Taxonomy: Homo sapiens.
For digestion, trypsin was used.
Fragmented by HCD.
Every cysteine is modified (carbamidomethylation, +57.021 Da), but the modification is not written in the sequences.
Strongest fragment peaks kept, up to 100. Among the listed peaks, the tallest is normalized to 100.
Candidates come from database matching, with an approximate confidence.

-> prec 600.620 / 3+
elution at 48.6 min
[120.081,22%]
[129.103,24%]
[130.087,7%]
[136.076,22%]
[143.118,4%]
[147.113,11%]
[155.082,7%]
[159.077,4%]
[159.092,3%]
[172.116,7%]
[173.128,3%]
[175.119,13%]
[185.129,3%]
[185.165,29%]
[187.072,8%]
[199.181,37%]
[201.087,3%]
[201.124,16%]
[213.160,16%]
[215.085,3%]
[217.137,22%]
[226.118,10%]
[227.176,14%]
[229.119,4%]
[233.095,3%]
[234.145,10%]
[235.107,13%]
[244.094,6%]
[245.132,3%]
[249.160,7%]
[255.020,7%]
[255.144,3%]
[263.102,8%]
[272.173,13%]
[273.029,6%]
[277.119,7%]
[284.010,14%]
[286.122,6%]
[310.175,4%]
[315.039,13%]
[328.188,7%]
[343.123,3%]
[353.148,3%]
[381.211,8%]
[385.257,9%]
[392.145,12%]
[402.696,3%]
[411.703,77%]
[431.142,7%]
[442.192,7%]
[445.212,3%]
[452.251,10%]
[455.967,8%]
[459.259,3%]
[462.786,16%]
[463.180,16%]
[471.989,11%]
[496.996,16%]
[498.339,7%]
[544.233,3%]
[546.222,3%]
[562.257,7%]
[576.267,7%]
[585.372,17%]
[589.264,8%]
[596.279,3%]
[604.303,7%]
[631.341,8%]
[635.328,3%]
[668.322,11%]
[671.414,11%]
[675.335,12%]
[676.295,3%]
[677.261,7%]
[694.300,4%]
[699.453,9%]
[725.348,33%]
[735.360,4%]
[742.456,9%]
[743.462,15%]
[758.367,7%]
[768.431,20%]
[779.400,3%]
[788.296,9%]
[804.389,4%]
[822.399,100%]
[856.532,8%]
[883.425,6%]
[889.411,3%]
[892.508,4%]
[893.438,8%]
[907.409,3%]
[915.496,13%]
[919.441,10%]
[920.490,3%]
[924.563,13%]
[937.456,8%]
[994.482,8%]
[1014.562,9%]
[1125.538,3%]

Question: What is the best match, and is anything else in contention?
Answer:
1) LVDFEAMTAPGSEAFSK, 0.90

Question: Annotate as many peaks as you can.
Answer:
120.081 → imm. F
129.103 → y1-H2O
130.087 → y1-NH3
147.113 → y1
185.165 → a2
213.160 → b2
226.118 → internal APG
234.145 → y2
310.175 → b3-H2O
328.188 → b3
381.211 → y3
392.145 → internal DFE
402.696 → y8-H2O²⁺
411.703 → y8²⁺
442.192 → internal PGSEA
452.251 → y4
463.180 → internal DFEA
589.264 → internal PGSEAF
604.303 → b5
668.322 → y6
675.335 → b6
725.348 → y7
804.389 → y8-H2O
822.399 → y8
889.411 → b8-H2O
893.438 → y9
994.482 → y10
1125.538 → y11

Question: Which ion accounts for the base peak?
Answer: m/z: 822.399 | Ion: y8 | Description: the last 8 residues (PGSEAFSK), charge 1+